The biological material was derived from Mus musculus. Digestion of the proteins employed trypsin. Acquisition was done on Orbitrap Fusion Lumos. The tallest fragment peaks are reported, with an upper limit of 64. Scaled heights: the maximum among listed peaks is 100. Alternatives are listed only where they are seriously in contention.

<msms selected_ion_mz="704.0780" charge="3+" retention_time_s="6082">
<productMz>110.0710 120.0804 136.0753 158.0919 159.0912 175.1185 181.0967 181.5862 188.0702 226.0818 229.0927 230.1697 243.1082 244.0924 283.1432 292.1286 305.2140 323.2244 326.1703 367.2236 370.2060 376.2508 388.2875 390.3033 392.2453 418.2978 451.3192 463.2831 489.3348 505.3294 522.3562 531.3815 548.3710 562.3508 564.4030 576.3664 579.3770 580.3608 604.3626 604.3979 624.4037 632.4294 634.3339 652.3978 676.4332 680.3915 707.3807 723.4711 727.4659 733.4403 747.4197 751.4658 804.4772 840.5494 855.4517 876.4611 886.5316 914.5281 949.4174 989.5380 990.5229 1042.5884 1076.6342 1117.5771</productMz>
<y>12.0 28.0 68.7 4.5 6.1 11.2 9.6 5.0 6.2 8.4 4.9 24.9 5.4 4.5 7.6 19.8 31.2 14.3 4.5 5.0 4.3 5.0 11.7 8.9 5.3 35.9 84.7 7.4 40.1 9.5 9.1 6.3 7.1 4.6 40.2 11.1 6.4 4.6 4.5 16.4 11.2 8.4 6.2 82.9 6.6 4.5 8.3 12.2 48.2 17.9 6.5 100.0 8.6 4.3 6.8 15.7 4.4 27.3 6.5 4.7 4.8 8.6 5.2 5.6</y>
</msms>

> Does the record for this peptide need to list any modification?
Yes, it carries a TMTpro tag on the N-terminus and a TMTpro tag on K12.

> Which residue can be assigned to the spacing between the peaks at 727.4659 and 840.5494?
The peaks are 113.0835 apart, matching leucine or isoleucine (L/I) with residue mass 113.0841.

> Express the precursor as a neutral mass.
With 1.00728 as the proton mass, (m/z − 1.00728) × 3 = 2109.212 Da.

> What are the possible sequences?
[TMTpro]-LAYVYQNNIYLK[TMTpro]
ID confidence: 99%

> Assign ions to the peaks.
immonium Y 136.0753; int. NN 229.0927; int. QN 243.1082; int. YQ 292.1286; whole tag 305.2140; a1+ 390.3033; b1+ 418.2978; y1+ 451.3192; b2+ 489.3348; y2+ 564.4030; a3+ 624.4037; b3+ 652.3978; a4+ 723.4711; y3+ 727.4659; b4+ 751.4658; y4+ 840.5494; a5+ 886.5316; b5+ 914.5281; b6+ 1042.5884